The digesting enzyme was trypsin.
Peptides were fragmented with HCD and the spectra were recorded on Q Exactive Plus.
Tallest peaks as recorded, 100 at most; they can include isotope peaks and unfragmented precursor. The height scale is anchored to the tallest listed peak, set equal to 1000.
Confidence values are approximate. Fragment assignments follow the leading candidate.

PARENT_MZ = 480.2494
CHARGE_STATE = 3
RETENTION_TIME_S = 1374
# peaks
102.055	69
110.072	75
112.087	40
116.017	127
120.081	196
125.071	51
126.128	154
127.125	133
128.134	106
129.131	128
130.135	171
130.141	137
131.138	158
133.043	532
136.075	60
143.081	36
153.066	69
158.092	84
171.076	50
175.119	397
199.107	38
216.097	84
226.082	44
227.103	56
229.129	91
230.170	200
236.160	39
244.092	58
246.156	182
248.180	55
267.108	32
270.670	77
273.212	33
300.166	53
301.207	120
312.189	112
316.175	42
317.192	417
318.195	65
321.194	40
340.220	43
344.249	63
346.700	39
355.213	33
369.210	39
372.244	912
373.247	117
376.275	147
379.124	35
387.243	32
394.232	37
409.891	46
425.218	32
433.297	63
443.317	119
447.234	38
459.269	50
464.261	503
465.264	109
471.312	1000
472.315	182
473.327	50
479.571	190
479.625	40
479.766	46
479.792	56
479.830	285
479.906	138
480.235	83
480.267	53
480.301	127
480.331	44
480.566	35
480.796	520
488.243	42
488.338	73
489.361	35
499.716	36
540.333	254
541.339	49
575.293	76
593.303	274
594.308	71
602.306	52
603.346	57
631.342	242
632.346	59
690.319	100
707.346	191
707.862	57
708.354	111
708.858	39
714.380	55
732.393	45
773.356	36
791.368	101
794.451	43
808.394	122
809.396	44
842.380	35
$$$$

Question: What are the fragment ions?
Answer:
| m/z | ion |
|---|---|
| 175.12 | y1 +R |
| 246.16 | y2 +A |
| 317.19 | y3 +A |
| 464.26 | y4 +F |
| 593.30 | y5 +E |
| 707.35 | y6 +N |
| 808.39 | y7 +T |
| 301.21 | b1 +[TMT6plex]-A |
| 372.24 | b2 +A |
| 471.31 | b3 +V |
| 631.34 | b4 +C[Carbamidomethyl] |
| 732.39 | b5 +T |
| 158.09 | y1-NH3 |
| 229.13 | y2-NH3 |
| 300.17 | y3-NH3 |
| 447.23 | y4-NH3 |
| 575.29 | y5-H2O |
| 690.32 | y6-NH3 |
| 791.37 | y7-NH3 |
| 714.38 | b5-H2O |
| 273.21 | a1 |
| 344.25 | a2 |
| 443.32 | a3 |
| 603.35 | a4 |
| 143.08 | int. AA |
| 216.10 | int. TN |
| 226.08 | int. NE-H2O |
| 244.09 | int. NE |
| 102.06 | imm E |
| 112.09 | imm R-NH3 |
| 120.08 | imm F |
| 133.04 | imm C(cam) |
| 230.17 | tag ion |
| 126.13 | reporter |
| 127.13 | reporter |
| 128.13 | reporter |
| 129.13 | reporter |
| 130.14 | reporter |
| 130.14 | reporter |
| 131.14 | reporter |
| 318.20 | y3 isotope |
| 373.25 | b2 isotope |
| 465.26 | y4 isotope |
| 472.32 | b3 isotope |
| 594.31 | y5 isotope |
| 632.35 | b4 isotope |
| 708.35 | y6 isotope |
| 809.40 | y7 isotope |

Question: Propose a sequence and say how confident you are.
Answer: [TMT6plex]-AAVC[Carbamidomethyl]TNEFAAR
Match probability: 0.99

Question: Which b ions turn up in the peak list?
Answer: b1, b2, b3, b4 and b5.

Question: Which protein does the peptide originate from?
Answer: Ribose 5-phosphate isomerase B (rpiB, A0A6P1ZMN2), residues 90 to 100.

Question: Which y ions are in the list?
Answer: y1, y2, y3, y4, y5, y6 and y7.